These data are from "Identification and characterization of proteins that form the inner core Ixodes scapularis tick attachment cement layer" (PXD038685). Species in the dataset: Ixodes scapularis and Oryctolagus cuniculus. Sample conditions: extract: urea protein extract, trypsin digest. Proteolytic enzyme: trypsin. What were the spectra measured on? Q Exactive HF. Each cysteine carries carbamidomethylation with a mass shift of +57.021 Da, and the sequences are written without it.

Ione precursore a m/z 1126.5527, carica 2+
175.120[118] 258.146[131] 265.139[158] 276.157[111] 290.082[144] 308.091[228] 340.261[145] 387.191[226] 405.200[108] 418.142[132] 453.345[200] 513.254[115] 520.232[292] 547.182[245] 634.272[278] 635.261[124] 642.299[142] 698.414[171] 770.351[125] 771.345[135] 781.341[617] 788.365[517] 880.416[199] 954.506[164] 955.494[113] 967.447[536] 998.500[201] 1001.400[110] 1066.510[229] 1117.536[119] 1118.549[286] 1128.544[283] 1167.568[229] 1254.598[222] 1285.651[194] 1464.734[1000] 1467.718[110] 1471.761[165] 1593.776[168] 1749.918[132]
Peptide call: KLCEQEPLSTVSVFNDEEK
Probability correct: 99%
Mods: only the fixed ones
Matched intensity: 74%
Order taken from the database: K1-Q5, P7-L8, E18-K19
Peak assignments:
m/z 276.157: y2 +EK
m/z 405.200: y3 +E
m/z 520.232: y4 +D
m/z 634.272: y5 +N
m/z 781.341: y6 +F
m/z 880.416: y7 +V
m/z 967.447: y8 +S
m/z 1066.510: y9 +V
m/z 1167.568: y10 +T
m/z 1254.598: y11 +S
m/z 1464.734: y13 +PL
m/z 1593.776: y14 +E
m/z 788.365: b6
m/z 998.500: b8 +PL
m/z 1285.651: b11 +STV
m/z 1471.761: b13 +SV
m/z 258.146: y2-H2O
m/z 387.191: y3-H2O
m/z 513.254: b4-H2O
m/z 642.299: b5-NH3
m/z 770.351: b6-H2O
m/z 771.345: b6-NH3
m/z 1117.536: prec-H2O++
m/z 290.082: int(CE)
m/z 418.142: int(CEQ)
m/z 547.182: int(CEQE)